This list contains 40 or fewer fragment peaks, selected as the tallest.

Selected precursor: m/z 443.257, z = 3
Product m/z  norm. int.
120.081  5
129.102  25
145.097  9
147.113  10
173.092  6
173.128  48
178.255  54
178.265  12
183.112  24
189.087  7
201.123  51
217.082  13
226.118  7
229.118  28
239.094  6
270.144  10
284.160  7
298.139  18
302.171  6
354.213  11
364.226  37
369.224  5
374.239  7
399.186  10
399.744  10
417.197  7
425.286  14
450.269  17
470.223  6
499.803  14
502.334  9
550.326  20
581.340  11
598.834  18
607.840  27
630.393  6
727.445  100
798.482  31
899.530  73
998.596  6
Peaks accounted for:
147.113  y1
374.239  y3
502.334  y4
630.393  y5
727.445  y6
364.226  y6++
798.482  y7
399.744  y7++
899.530  y8
450.269  y8++
998.596  y9
499.803  y9++
550.326  y10++
607.840  y11++
229.118  b2
129.102  y1-H2O
598.834  y11-H2O++
201.123  a2
302.171  a3
145.097  int. TA-CO
173.092  int. TA
189.087  int. DT-CO
217.082  int. DT
226.118  int. PQ
270.144  int. TAP
354.213  int. PQK
417.197  int. DTVT
581.340  int. PQKNL
Top hit: LDTVTAPQKNLK (secure)
Mods: none; Formula: C58H102N16O19; Calculated mass: 1326.7507 Da; Explained intensity: 73%; Backbone bonds with an ion: 10 of 11; From protein: Pigment epithelium-derived factor (SERPINF1, P36955); Residues: 126-137; Observed mass: 1326.749 Da; Order not fixed by the main ion series: N10-L11

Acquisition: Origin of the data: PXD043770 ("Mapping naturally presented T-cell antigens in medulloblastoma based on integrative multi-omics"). The specimen is from Homo sapiens. The sample: material: brain tumor tissue; clinical group: medulloblastoma; extract: HLA class II immunoprecipitation (Tü39 and L243). Enzyme field: none; sample not digested. The measurements used Orbitrap Fusion Lumos as the mass spectrometer and HCD for fragmentation.